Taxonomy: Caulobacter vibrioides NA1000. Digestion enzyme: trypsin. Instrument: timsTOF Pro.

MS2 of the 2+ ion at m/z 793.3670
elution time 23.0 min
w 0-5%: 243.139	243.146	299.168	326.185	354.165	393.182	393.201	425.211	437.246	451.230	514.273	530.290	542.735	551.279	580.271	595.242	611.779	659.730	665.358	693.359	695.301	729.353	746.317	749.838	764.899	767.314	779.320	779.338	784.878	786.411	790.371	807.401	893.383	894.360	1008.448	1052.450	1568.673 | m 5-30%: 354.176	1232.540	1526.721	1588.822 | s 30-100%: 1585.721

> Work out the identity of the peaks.
326.185,a4+
354.176,b4+
393.182,y3+
451.230,b5+
551.279,internal PELNP
580.271,b6+
595.242,y5+
665.358,a7+
693.359,b7+
779.320,y7+
790.371,b8-NH3+
807.401,b8+
893.383,y8+
1232.540,y11+
1585.721,precursor+

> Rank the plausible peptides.
PAGQPELNPSSDMDK
Match confidence: 0.99

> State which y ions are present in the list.
y3, y5, y7, y8 and y11.

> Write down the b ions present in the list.
b4, b5, b6, b7 and b8.

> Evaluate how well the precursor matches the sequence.
Theoretical m/z 793.3618; mass error +6.6 ppm.

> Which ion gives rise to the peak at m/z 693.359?
That's b7+ at m/z 693.359, in other words the first 7 residues (PAGQPEL), charge 1+.